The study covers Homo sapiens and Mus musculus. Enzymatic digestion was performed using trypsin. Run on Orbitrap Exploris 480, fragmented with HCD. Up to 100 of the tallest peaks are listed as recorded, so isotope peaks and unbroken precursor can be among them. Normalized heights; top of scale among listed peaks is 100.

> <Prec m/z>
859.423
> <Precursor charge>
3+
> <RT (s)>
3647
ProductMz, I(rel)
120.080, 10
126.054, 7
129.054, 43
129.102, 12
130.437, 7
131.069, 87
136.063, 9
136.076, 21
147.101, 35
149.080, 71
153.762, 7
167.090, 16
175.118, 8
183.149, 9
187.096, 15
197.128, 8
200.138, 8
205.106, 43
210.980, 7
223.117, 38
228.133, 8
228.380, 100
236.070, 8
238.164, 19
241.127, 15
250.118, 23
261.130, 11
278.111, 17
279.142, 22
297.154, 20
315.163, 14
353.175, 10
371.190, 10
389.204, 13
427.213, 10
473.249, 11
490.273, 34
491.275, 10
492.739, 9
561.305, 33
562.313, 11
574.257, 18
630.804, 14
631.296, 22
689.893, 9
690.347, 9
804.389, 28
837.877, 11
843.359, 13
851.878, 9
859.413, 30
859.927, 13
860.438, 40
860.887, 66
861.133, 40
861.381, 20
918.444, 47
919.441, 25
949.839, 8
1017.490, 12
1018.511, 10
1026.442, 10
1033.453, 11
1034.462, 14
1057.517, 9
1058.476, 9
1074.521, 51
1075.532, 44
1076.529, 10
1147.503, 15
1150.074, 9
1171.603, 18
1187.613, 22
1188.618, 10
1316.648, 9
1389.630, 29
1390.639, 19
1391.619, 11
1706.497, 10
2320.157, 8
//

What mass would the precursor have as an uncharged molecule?
2575.247 Da, i.e. (m/z − 1.00728) × 3.

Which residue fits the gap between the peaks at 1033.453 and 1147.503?
A residue mass of 114.043, that of asparagine (N), matches the observed gap of 114.050.

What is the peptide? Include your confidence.
NYEENRQVNLEIGVNNEAPFAR (99%)

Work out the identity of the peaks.
120.080: imm(F), 136.076: imm(Y), 175.118: y_1, 250.118: a_2, 278.111: b_2, 473.249: y_4-NH3, 490.273: y_4, 491.275: y_4+i, 561.305: y_5, 562.313: y_5+i, 574.257: b_9^2, 630.804: b_10^2, 690.347: y_6, 804.389: y_7, 859.413: prec^3, 918.444: y_8, 919.441: y_8+i, 1017.490: y_9, 1033.453: b_8, 1034.462: b_8+i, 1057.517: y_10-NH3, 1074.521: y_10, 1075.532: y_10+i, 1076.529: y_10+2i, 1147.503: b_9, 1150.074: y_20^2, 1187.613: y_11, 1188.618: y_11+i, 1316.648: y_12, 1389.630: b_11, 1390.639: b_11+i

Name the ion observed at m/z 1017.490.
Identity of m/z 1017.490: y_9 - the last 9 residues (VNNEAPFAR), charge 1+.